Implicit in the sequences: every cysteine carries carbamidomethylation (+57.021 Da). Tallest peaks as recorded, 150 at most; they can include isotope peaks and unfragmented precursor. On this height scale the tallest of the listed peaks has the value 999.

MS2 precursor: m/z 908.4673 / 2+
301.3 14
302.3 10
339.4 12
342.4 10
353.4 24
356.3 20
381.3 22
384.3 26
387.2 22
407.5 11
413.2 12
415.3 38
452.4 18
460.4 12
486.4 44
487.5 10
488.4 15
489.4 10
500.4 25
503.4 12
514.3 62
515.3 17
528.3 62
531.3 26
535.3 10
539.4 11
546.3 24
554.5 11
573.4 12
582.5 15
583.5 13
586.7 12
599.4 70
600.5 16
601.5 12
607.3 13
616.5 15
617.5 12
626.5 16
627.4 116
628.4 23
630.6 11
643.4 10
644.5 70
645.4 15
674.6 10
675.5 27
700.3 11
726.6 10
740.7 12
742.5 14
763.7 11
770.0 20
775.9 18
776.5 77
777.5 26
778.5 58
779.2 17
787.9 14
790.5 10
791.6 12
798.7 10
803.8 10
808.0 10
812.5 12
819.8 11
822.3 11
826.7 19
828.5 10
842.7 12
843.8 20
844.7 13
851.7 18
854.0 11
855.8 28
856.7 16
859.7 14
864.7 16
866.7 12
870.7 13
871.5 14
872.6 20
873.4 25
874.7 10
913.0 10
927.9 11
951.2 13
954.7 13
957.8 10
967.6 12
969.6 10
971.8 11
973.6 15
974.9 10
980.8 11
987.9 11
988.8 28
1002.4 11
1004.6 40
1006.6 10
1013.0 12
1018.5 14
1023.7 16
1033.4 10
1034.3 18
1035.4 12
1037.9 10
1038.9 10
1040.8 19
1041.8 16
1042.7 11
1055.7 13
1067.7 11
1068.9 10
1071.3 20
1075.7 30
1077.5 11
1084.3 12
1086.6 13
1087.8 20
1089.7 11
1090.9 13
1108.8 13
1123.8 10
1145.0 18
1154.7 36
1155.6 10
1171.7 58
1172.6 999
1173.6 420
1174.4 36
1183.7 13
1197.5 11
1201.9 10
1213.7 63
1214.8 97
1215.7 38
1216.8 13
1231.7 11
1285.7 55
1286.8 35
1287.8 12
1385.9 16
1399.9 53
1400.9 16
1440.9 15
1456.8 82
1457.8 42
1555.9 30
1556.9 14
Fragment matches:
  1172.6 y10
  1173.6 y10 isotope
  627.4 b6-NH3
  1456.8 y13
  776.5 y6
  644.5 b6
  514.3 b5-NH3
  528.3 y4-H2O
  778.5 y14++
  1285.7 y11
  1399.9 y12
  1457.8 y13 isotope
  1004.6 y8
  1154.7 y10-H2O
  1286.8 y11 isotope
  1555.9 y14
  1075.7 y9
  675.5 y5
  531.3 b5
  777.5 y6 isotope
  546.3 y4
  628.4 b6-NH3 isotope
  872.6 y7-NH3
  515.3 b5-NH3 isotope
  1400.9 y12 isotope
  645.4 b6 isotope
  1556.9 y14 isotope
Best match: LFVGNLPADITEDEFK(+8)
Probability: 0.99
Could also be: none
PTMs: a heavy SILAC label on K16; Chemical formula: C77[13C]6H126N16[15N]2O27; Calculated mass: 1814.9182 Da; Bonds covered: 10 of 15

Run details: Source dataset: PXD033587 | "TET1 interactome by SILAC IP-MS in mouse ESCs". The sample originates from Mus musculus. Recorded for this sample: material: embryonic stem cells; silac mix: empty vector IP (light) vs Tet1 FLAG IP (heavy). The proteins were cleaved with trypsin. Setup: LTQ Orbitrap Velos, CID. Fragment m/z values are accurate only to about 0.5.